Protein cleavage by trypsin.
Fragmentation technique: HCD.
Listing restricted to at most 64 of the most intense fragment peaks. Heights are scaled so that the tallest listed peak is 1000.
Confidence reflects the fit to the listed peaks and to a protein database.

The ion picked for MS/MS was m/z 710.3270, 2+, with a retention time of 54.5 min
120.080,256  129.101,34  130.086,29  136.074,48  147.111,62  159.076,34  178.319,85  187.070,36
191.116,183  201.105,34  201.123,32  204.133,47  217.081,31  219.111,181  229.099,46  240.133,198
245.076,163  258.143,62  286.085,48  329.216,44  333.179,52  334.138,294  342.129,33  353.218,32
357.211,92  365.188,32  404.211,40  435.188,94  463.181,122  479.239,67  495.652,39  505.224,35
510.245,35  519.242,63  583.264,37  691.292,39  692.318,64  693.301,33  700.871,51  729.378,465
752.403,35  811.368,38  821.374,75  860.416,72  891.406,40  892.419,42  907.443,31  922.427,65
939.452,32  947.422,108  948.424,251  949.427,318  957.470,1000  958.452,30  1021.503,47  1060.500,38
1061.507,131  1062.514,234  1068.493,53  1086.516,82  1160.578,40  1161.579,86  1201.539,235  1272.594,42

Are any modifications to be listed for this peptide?
No, none.

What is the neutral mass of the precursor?
1418.639 Da. Working: subtract the proton mass 1.00728 from the m/z, then multiply by 2.

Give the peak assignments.
147.111 [y1 +K], 333.179 [y3 +AD], 404.211 [y4 +A], 519.242 [y5 +D], 729.378 [y7 +PL], 365.188 [y7++], 860.416 [y8 +M], 957.470 [y9 +P], 479.239 [y9++], 1086.516 [y10 +E], 1201.539 [y11 +D], 1272.594 [y12 +A], 219.111 [b2 +FA], 334.138 [b3 +D], 463.181 [b4 +E], 129.101 [y1-H2O], 130.086 [y1-NH3], 939.452 [y9-H2O], 1068.493 [y10-H2O], 201.105 [b2-H2O], 191.116 [a2], 435.188 [a4], 187.070 [internal AD], 217.081 [internal DE-CO], 229.099 [internal PM], 245.076 [internal DE], 342.129 [internal DEP], 120.080 [immonium F]

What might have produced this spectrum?
FADEPMPLDAADK
Estimated confidence: confident
Alternatives: none in contention
Further peaks fit a co-eluting peptide: ASVVLGAQWGDEGK, 2+, precursor 708.86. Ions: 159.076 [b2], 204.133 [y2], 258.143 [b3], 357.211 [b4], 505.224 [y5], 947.422 [y9], 1060.500 [y10]